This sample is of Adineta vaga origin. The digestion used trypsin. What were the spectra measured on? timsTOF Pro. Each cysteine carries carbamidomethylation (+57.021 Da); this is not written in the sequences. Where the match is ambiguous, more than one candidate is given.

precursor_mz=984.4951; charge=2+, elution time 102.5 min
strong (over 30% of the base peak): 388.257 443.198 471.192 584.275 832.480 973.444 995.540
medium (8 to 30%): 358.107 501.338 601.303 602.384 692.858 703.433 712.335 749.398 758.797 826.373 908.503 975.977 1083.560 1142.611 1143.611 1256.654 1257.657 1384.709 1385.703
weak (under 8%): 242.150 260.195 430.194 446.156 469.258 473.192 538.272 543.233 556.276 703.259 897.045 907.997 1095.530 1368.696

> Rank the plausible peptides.
[Gln->pyro-Glu]-QMDLLQNFYETTLGALK (high)

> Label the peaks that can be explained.
internal LQ (242.150), y2+ (260.195), b3+ (358.107), y4+ (388.257), a4+ (443.198), b4+ (471.192), y5+ (501.338), a5+ (556.276), b5+ (584.275), y6+ (602.384), y12++ (692.858), y7+ (703.433), b6+ (712.335), y13++ (749.398), b7+ (826.373), y8+ (832.480), b8+ (973.444), p-NH3++ (975.977), y9+ (995.540), y10+ (1142.611), y11+ (1256.654), y11+ M+1 (1257.657), y12+ (1384.709), y12+ M+1 (1385.703)

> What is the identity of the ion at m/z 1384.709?
The peak at m/z 1384.709 belongs to y12+, i.e. the last 12 residues (QNFYETTLGALK), charge 1+.